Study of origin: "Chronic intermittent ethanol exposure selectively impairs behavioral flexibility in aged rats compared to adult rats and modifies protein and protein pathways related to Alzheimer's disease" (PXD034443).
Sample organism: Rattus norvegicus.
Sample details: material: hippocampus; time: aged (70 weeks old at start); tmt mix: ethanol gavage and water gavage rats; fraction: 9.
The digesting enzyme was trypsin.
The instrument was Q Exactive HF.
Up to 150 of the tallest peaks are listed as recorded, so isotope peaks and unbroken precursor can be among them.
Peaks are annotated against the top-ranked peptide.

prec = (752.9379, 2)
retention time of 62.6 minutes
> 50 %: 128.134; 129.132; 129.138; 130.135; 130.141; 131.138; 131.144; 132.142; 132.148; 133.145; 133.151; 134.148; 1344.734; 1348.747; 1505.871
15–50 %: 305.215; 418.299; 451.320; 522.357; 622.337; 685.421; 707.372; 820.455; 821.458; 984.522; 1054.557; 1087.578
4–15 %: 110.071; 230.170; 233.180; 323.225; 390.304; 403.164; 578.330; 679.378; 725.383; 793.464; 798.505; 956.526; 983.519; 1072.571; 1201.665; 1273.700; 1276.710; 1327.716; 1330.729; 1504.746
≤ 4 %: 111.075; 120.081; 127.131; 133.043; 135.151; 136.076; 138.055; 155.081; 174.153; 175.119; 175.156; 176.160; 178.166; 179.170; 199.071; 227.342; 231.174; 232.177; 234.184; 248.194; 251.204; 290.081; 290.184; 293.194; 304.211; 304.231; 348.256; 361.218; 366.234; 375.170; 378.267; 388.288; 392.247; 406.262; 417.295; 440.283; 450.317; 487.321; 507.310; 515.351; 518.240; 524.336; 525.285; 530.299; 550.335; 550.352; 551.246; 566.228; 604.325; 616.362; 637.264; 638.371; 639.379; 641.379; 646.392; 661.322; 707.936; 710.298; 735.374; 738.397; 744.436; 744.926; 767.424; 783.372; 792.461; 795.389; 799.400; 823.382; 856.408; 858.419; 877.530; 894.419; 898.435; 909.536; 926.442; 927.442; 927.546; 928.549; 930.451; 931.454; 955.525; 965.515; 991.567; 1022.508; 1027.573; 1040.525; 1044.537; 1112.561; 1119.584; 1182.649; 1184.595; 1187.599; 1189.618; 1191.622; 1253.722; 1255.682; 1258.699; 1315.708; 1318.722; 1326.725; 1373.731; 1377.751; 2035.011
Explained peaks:
ion	m/z
y1 +K[TMTpro]	451.320
y2 +A	522.357
y3 +Y	685.421
y4 +L	798.505
y5 +E	927.546
y6 +C[Carbamidomethyl]	1087.578
b1 +[TMTpro]-L	418.299
b2 +C[Carbamidomethyl]	578.330
b3 +E	707.372
b4 +L	820.455
b5 +Y	983.519
b6 +A	1054.557
y5-H2O	909.536
b5-H2O	965.515
a1	390.304
a2	550.335
a3	679.378
a4	792.461
a5	955.525
internal C[Carbamidomethyl]EL	403.164
internal C[Carbamidomethyl]ELY	566.228
imm C(cam)	133.043
imm Y	136.076
tag ion	305.215
reporter	127.131
reporter	128.134
reporter	129.132
reporter	129.138
reporter	130.135
reporter	130.141
reporter	131.138
reporter	131.144
reporter	132.142
reporter	132.148
reporter	133.145
reporter	133.151
reporter	134.148
reporter	135.151
Proposed sequence: [TMTpro]-LC[Carbamidomethyl]ELYAK[TMTpro]
Conf.: 0.50
Could also be: [TMTpro]-IC[Carbamidomethyl]ELYAK[TMTpro] (prob. 0.50)
Observed mass: 1503.861 Da